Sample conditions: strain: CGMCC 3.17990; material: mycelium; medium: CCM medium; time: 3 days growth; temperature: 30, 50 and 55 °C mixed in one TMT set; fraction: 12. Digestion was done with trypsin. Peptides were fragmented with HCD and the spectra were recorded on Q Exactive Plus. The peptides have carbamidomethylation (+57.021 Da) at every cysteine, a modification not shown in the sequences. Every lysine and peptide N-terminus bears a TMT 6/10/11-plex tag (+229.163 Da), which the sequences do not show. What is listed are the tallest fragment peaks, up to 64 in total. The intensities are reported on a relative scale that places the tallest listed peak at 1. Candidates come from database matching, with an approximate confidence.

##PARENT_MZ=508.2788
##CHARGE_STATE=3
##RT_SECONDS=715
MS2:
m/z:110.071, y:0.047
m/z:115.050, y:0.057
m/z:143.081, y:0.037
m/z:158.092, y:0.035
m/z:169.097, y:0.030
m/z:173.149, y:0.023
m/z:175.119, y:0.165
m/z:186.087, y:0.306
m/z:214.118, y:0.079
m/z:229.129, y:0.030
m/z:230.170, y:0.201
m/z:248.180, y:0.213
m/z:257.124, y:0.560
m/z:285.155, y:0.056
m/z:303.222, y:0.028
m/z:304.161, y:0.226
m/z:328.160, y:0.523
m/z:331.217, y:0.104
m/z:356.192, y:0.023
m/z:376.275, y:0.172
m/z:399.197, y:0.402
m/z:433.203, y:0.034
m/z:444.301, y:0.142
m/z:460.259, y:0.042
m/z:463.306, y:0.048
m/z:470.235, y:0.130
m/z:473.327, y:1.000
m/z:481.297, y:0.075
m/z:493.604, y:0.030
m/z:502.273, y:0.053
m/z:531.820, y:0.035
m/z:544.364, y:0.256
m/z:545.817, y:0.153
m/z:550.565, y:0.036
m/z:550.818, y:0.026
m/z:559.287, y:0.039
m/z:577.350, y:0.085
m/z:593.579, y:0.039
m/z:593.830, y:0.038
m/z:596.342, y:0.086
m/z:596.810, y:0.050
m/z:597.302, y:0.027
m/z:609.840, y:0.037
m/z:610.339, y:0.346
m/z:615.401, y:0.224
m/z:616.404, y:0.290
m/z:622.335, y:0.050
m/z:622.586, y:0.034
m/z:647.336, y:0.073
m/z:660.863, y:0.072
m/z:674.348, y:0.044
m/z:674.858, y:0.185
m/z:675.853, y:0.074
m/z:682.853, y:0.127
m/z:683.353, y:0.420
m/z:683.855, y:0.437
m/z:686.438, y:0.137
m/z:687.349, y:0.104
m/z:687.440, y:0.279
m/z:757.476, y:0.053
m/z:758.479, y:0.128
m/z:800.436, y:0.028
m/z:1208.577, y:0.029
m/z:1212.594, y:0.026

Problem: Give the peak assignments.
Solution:
ion	m/z
y1	175.119
y2	304.161
y3	433.203
y5++	460.259
y7++	596.810
b1	331.217
b4++	481.297
b5++	545.817
b6++	610.339
b7++	674.858
y1-NH3	158.092
a1	303.222
prec-H2O+++	502.273
cleaved tag	230.170

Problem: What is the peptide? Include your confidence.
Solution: TWSKEEER
Chance of being right: 0.99

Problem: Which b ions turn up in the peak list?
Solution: b1, b4, b5, b6 and b7.

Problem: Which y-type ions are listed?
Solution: y1, y2, y3, y5 and y7.